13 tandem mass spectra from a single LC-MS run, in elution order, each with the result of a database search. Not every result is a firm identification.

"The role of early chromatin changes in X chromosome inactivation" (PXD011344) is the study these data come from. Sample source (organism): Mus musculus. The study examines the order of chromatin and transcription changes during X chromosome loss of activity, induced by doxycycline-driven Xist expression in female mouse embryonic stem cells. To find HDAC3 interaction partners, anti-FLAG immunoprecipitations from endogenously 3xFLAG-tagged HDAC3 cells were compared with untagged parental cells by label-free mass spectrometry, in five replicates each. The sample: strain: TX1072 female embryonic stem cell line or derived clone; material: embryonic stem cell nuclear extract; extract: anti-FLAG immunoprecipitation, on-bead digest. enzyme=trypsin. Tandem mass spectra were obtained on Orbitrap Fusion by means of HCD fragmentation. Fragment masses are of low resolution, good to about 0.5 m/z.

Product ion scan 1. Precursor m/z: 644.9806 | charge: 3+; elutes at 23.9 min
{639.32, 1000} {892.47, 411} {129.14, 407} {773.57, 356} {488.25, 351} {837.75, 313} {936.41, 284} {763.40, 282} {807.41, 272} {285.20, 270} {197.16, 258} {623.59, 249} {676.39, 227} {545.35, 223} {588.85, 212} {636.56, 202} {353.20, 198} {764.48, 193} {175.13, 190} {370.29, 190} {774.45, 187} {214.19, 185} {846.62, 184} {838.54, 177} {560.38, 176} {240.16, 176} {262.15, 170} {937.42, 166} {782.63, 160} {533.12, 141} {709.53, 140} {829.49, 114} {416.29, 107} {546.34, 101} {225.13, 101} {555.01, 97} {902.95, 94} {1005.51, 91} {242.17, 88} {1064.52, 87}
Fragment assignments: {"175.13": "y1", "214.19": "a2", "225.13": "b2-NH3", "242.17": "b2", "353.20": "b3-NH3", "370.29": "b3", "416.29": "y3", "533.12": "y8^2", "545.35": "y4", "546.34": "y4 13C", "555.01": "b9-H2O^2", "639.32": "prec-H2O^3", "676.39": "y5", "709.53": "y11-H2O^2", "773.57": "y12-H2O^2", "782.63": "y12^2", "807.41": "y6", "846.62": "y13^2", "902.95": "y14^2", "936.41": "y7", "937.42": "y7 13C", "1064.52": "y8"}
Sequence: QLQQQNEKEMMEQIR, near certain, 99%
Chemical formula: C78H133N25O28S2; Theoretical neutral mass: 1931.9193 Da; Bond coverage: 10 of 14; From protein: Unconventional myosin-IXa (Myo9a, Q8C170); Location: 1510-1524; Taxon: Mus musculus

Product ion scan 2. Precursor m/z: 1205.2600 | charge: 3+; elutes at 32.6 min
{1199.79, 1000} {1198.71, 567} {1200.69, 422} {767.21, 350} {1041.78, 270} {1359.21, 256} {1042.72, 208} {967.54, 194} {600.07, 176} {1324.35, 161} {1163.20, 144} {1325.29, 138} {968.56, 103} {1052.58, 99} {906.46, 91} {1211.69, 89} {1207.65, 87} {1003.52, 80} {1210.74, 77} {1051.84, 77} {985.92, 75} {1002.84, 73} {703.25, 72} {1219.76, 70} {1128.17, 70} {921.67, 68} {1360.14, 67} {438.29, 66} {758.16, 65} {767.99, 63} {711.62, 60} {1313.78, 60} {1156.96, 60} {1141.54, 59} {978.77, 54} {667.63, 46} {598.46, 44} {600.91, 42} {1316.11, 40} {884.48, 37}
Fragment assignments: {"598.46": "b5", "667.63": "b13^2", "767.21": "b15^2", "884.48": "y8", "967.54": "b9", "968.56": "b9 13C", "1041.78": "y19^2", "1141.54": "y10", "1324.35": "y25^2"}
Sequence: ALREKGPSQPPTAAQPSGPVNMEETRPEGGYFSK, very likely, 90%
Chemical formula: C156H245N45O52S; Theoretical neutral mass: 3612.7631 Da; Bond coverage: 6 of 33; From protein: PALM2-AKAP2 fusion protein (Pakap, O54931); Location: 866-899; Taxon: Mus musculus

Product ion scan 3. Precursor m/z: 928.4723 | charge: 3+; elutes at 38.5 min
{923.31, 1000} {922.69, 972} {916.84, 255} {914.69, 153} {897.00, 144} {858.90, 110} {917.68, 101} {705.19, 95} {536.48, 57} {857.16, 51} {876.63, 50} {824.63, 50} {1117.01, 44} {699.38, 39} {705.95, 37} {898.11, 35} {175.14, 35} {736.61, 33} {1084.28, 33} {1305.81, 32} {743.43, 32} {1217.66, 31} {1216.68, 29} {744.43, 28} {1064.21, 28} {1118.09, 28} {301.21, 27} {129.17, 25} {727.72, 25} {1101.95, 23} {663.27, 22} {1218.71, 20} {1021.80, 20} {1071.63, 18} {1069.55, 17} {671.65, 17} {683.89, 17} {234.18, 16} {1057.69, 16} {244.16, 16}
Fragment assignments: {"175.14": "y1", "536.48": "y9^2", "705.19": "y17^3", "736.61": "y12^2", "743.43": "y18^3", "857.16": "b14^2", "1069.55": "b9", "1071.63": "y9", "1084.28": "b18^2"}
Sequence: IAELEDRLENEERDRANLQLSNR, very likely, 90%
Chemical formula: C113H191N39O43; Theoretical neutral mass: 2782.3958 Da; Bond coverage: 7 of 22; From protein: Cingulin-like protein 1 (Cgnl1, Q6AW69); Location: 1151-1173; Taxon: Mus musculus

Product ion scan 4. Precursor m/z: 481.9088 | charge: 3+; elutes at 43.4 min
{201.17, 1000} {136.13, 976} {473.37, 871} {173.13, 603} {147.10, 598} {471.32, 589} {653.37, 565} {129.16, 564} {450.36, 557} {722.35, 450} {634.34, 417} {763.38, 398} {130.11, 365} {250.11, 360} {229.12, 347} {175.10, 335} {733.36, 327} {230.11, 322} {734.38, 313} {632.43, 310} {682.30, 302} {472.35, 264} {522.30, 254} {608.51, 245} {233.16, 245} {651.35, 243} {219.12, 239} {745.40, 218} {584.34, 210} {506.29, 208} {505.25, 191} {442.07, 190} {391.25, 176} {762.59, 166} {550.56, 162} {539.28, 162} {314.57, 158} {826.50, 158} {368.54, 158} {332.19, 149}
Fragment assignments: {"136.13": "imm. Y", "175.10": "y1", "201.17": "a2", "229.12": "b2", "332.19": "b6^2", "391.25": "y6^2", "442.07": "y7^2", "608.51": "y10^2", "682.30": "y5", "762.59": "b7"}
Sequence: IDFADTVTKYDR, very likely, 90%
Chemical formula: C64H98N16O22; Theoretical neutral mass: 1442.7042 Da; Bond coverage: 5 of 11; From protein: Unconventional myosin-Ie (Myo1e, E9Q634); Location: 764-775; Taxon: Mus musculus

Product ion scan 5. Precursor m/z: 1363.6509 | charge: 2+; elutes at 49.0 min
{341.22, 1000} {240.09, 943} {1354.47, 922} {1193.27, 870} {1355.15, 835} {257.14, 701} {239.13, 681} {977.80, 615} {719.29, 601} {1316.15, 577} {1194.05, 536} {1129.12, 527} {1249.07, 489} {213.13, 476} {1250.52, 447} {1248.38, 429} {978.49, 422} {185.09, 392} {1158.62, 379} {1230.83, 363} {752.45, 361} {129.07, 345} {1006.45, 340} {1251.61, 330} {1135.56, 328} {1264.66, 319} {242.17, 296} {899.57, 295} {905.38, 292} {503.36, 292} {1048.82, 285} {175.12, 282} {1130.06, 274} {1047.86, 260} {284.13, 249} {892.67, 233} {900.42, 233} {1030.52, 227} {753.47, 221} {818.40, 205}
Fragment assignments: none
Sequence: no confident match

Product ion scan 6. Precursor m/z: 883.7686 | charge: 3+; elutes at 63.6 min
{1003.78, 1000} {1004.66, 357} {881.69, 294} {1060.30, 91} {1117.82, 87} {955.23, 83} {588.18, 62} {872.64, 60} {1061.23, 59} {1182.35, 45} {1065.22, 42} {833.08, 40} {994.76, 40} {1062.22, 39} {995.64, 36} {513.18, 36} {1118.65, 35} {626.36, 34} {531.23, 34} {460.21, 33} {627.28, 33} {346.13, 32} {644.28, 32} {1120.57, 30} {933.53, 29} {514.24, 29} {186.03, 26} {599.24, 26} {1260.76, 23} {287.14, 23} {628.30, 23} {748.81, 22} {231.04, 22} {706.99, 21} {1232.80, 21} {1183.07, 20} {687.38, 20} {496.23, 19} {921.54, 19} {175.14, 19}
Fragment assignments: {"175.14": "y1", "186.03": "b2", "287.14": "b3", "513.18": "b5-H2O", "531.23": "b5", "588.18": "y16^3", "626.36": "b6-H2O", "644.28": "b6", "748.81": "y13^2", "833.08": "y15^2", "881.69": "y16^2", "955.23": "y17^2", "1003.78": "y18^2", "1060.30": "y19^2", "1117.82": "y20^2", "1120.57": "y9", "1182.35": "y21^2", "1232.80": "y22^2"}
Sequence: ANTEDLPFPPASSSDSFRNQLVTR, very likely, 90%
Chemical formula: C114H177N33O40; Theoretical neutral mass: 2648.2831 Da; Bond coverage: 11 of 23; From protein: Phosphatidylserine decarboxylase proenzyme, mitochondrial (Pisd, Q8BSF4); Location: 220-243; Taxon: Mus musculus

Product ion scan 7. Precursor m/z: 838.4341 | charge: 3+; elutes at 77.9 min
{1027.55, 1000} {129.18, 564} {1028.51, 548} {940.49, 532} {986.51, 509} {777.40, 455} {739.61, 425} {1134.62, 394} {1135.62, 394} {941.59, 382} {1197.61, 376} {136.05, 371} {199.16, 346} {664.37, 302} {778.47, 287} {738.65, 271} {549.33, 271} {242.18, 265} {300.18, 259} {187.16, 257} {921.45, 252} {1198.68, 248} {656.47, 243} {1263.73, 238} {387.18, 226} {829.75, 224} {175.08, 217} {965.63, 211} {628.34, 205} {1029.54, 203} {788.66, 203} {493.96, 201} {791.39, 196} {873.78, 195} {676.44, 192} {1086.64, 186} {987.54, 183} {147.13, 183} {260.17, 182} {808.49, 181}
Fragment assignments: {"129.18": "y1-H2O", "136.05": "imm. Y", "147.13": "y1", "242.18": "b2", "260.17": "y2", "549.33": "y5", "628.34": "a6", "656.47": "b6", "664.37": "y6", "777.40": "y7", "778.47": "y7 13C", "940.49": "y8", "941.59": "y8 13C", "1027.55": "y9", "1028.51": "y9 13C", "1086.64": "b10", "1197.61": "y11", "1198.68": "y11 13C"}
Sequence: LKEATISTLETEGISYLDSSDIK, near certain, 99%
Chemical formula: C109H181N25O42; Theoretical neutral mass: 2512.2796 Da; Bond coverage: 11 of 22; From protein: Microtubule-actin cross-linking factor 1, isoforms 1/2/3/4 (Macf1, Q9QXZ0); Location: 3155-3177; Taxon: Mus musculus

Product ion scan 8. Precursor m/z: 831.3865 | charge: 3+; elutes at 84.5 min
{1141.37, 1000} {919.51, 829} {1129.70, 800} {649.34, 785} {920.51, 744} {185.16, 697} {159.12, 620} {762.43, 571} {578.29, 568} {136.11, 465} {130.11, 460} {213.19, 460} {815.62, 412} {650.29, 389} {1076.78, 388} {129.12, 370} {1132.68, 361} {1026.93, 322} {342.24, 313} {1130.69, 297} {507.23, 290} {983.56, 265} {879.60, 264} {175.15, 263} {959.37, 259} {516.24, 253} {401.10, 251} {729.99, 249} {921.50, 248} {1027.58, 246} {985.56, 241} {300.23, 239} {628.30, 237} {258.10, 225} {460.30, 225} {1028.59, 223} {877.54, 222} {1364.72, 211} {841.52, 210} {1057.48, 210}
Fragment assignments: {"159.12": "imm. W", "175.15": "y1", "300.23": "b3", "401.10": "b4", "507.23": "y4", "516.24": "b5", "578.29": "y5", "649.34": "y6", "650.29": "y6 13C", "762.43": "y7", "920.51": "y9", "921.50": "y9 13C"}
Sequence: GELTDPTGSGLDQDWSAIAATQCR, very likely, 90%
Chemical formula: C103H162N30O40S; Theoretical neutral mass: 2491.1285 Da; Bond coverage: 9 of 23; From protein: Inositol 1,4,5-trisphosphate-gated calcium channel ITPR3 (Itpr3, P70227); Location: 1704-1727; Taxon: Mus musculus

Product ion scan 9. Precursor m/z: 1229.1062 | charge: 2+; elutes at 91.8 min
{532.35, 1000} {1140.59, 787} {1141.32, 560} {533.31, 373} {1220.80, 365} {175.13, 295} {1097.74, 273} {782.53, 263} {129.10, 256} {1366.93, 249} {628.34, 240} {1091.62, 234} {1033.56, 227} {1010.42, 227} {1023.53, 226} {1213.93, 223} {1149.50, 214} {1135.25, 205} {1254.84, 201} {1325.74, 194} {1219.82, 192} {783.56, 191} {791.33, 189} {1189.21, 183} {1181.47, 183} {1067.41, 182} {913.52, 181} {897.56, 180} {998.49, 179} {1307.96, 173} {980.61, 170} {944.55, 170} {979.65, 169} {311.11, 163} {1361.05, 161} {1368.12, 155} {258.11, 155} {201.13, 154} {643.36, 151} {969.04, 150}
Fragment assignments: {"175.13": "y1", "311.11": "b2", "532.35": "y4", "533.31": "y4 13C", "628.34": "y5-NH3", "782.53": "y6", "897.56": "y7", "1091.62": "b9", "1140.59": "y9", "1366.93": "y11", "1368.12": "y11 13C"}
Sequence: YFQNFGYGNIIQDDHIPFLR, very likely, 90%
Chemical formula: C116H161N29O31; Theoretical neutral mass: 2456.1913 Da; Bond coverage: 7 of 19; From protein: Glutaminyl-peptide cyclotransferase (Qpct, Q9CYK2); Location: 294-313; Taxon: Mus musculus

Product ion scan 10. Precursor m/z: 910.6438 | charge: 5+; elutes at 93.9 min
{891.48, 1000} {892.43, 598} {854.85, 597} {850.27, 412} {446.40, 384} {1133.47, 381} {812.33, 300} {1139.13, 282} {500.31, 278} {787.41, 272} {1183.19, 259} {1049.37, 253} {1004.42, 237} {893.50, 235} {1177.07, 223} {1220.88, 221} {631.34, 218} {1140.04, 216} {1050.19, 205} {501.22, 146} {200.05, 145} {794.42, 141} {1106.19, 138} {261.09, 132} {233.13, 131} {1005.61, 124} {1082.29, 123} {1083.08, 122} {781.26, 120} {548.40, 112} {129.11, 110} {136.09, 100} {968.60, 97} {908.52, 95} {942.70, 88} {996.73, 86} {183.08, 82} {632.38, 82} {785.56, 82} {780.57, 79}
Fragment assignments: {"136.09": "imm. Y", "183.08": "b2-NH3", "200.05": "b2", "446.40": "y7^2", "500.31": "y4", "631.34": "y5", "632.38": "y5 13C", "781.26": "b21^3", "785.56": "b15^2", "794.42": "y6", "891.48": "y7", "892.43": "y7 13C", "1004.42": "y8", "1005.61": "y8 13C", "1049.37": "b27^3 or b19^2", "1082.29": "b28^3"}
Sequence: AQLDNKTDSTGTHSLYTTYKDFELMFHVSTLLPYMPNNR, very likely, 90%
Chemical formula: C202H306N52O64S2; Theoretical neutral mass: 4548.1730 Da; Bond coverage: 9 of 38; From protein: Signal-induced proliferation-associated 1-like protein 2 (Sipa1l2, Q80TE4); Location: 656-694; Taxon: Mus musculus

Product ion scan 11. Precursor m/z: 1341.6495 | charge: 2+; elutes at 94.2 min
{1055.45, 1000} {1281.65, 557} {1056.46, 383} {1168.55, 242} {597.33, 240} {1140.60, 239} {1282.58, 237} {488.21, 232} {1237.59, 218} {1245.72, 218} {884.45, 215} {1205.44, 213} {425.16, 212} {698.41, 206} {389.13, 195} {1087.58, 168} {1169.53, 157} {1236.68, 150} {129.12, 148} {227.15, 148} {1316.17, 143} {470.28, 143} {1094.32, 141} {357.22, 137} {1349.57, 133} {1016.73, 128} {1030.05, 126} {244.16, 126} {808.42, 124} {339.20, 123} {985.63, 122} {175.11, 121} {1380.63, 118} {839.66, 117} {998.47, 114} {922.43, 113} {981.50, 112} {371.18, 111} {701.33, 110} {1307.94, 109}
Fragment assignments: {"175.11": "y1", "244.16": "y2-H2O", "339.20": "b4-H2O", "357.22": "b4", "425.16": "y3", "470.28": "b5-H2O", "488.21": "b5", "597.33": "y5", "698.41": "y6", "701.33": "b7", "884.45": "y7 or b9-NH3", "981.50": "y8-NH3", "998.47": "y8 or b10-H2O", "1055.45": "y9", "1056.46": "y9 13C", "1168.55": "y10", "1169.53": "y10 13C", "1245.72": "b12", "1281.65": "y11", "1282.58": "y11 13C", "1380.63": "y12"}
Sequence: VVSAMVNSLDDNGVLIGNWTGDYSR, near certain, 99%
Chemical formula: C115H180N32O40S; Theoretical neutral mass: 2681.2755 Da; Bond coverage: 12 of 24; From protein: Protein-glutamine gamma-glutamyltransferase K (Tgm1, Q9JLF6); Location: 323-347; Taxon: Mus musculus

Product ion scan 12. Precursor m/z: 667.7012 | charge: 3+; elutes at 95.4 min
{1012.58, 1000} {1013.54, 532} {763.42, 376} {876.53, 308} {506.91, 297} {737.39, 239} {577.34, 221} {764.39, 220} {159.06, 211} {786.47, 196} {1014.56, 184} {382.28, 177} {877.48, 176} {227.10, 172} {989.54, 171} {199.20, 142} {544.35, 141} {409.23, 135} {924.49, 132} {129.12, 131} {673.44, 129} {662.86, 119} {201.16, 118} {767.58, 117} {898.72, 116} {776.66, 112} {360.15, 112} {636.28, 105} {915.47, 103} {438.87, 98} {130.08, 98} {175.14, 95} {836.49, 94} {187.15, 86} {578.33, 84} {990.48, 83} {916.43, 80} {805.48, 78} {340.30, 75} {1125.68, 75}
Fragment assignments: {"159.06": "imm. W", "175.14": "y1", "360.15": "y3", "382.28": "b7^2", "409.23": "b4", "438.87": "b8^2", "506.91": "y9^2", "544.35": "y5", "577.34": "b6", "578.33": "b6 13C", "673.44": "y6", "763.42": "b7", "764.39": "b7 13C", "786.47": "y7", "876.53": "b8", "877.48": "b8 13C", "915.47": "y8", "989.54": "b9", "990.48": "b9 13C", "1012.58": "y9", "1013.54": "y9 13C", "1125.68": "y10"}
Sequence: HSLAPAWLLPELEALQGR, near certain, 99%
Chemical formula: C92H145N25O25; Theoretical neutral mass: 2000.0843 Da; Bond coverage: 11 of 17; From protein: FIGNL1-interacting regulator of recombination and mitosis (Firrm, Q3TQQ9); Location: 875-892; Taxon: Mus musculus

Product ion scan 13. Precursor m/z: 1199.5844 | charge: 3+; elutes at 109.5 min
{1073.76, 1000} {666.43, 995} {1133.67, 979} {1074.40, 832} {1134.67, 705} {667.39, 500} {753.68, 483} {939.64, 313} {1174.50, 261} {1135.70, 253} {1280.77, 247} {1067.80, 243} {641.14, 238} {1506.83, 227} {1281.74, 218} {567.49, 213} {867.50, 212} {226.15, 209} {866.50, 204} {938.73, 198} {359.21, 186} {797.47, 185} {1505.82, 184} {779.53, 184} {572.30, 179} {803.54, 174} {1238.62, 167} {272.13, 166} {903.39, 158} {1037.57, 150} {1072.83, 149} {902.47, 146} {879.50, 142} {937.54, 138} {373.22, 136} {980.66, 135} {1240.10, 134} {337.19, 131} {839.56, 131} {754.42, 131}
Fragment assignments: {"272.13": "y2", "359.21": "y3", "567.49": "y11^2", "572.30": "a6", "641.14": "y12^2", "666.43": "y6", "667.39": "y6 13C", "753.68": "y15^2", "779.53": "y7", "803.54": "b17^2", "866.50": "y8", "903.39": "b9", "937.54": "b21-H2O^2", "1037.57": "b23-H2O^2", "1133.67": "y11", "1134.67": "y11 13C", "1174.50": "b12", "1238.62": "y27-H2O^2", "1280.77": "y12", "1281.74": "y12 13C", "1505.82": "y15"}
Sequence: SPGAWTSSESLASDDGGASGALSPGAFPGLSLPPLSPR, very likely, 90%
Chemical formula: C157H242N42O55; Theoretical neutral mass: 3595.7431 Da; Bond coverage: 11 of 37; From protein: KN motif and ankyrin repeat domain-containing protein 3 (Kank3, Q9Z1P7); Location: 84-121; Taxon: Mus musculus